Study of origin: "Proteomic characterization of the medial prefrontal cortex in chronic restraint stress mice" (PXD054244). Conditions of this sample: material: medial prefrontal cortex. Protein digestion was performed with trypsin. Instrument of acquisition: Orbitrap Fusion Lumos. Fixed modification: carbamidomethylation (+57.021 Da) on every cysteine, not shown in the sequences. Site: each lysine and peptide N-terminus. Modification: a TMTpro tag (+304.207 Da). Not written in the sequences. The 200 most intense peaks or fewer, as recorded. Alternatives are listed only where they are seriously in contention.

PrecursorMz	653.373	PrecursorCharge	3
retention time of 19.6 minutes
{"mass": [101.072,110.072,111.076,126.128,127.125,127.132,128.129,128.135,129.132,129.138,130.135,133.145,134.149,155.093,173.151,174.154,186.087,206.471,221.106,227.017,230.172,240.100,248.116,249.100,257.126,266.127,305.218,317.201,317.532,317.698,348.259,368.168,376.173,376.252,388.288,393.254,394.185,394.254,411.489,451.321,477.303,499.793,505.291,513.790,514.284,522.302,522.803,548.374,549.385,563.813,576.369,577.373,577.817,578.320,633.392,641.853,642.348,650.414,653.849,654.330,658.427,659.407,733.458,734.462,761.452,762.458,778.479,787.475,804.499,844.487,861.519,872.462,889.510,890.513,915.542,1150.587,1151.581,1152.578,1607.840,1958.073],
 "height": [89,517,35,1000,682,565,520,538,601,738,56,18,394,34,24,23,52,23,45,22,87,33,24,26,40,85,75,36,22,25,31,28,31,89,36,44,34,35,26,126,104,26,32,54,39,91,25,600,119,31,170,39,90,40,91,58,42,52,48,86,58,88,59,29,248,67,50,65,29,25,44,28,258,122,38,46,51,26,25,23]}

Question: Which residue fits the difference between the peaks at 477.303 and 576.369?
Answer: That is a gap of 99.066, so it matches valine (V) (residue mass 99.068).

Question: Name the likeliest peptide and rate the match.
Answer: ATVGQQHQQQPK
ID confidence: 90%
Alternatives: none

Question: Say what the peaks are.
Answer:
451.321	y1
548.374	y2
804.499	y4
376.252	b1
477.303	b2
576.369	b3
633.392	b4
761.452	b5
889.510	b6
513.790	b7^2
577.817	b8^2
641.853	b9^2
658.427	y3-18
659.407	y3-17
348.259	a1
733.458	a5
861.519	a6
186.087	internal-GQ
257.126	internal-QQ
266.127	internal-QH
394.185	internal-QQH
101.072	imm. Q
110.072	imm. H
305.218	cleaved tag
126.128	reporter
127.125	reporter
127.132	reporter
128.129	reporter
128.135	reporter
129.132	reporter
129.138	reporter
130.135	reporter
133.145	reporter
134.149	reporter
111.076	imm. H 13C
577.373	b3 13C
578.320	b8^2 13C
734.462	a5 13C
762.458	b5 13C
890.513	b6 13C

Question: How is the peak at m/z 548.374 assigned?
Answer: The ion y2 accounts for m/z 548.374: the last 2 residues (PK), charge 1+.

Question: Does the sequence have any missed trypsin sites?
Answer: None.

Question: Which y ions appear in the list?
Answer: y1, y2 and y4.